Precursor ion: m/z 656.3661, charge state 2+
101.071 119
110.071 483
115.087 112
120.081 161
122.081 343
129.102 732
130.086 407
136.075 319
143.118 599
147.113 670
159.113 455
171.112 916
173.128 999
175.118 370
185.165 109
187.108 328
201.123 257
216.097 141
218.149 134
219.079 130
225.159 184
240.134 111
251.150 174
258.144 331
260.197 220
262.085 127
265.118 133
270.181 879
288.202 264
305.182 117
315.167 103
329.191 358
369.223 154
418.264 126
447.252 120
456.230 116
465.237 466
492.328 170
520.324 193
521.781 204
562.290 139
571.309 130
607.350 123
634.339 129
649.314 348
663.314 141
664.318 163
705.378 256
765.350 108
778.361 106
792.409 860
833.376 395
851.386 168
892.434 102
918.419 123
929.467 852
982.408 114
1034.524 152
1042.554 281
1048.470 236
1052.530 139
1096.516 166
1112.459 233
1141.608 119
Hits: no peptide assigned

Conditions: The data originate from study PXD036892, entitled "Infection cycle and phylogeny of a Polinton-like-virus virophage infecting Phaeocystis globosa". Sample details: method: Q Exactive HF. Digestion protease: trypsin. The method of fragmentation was HCD.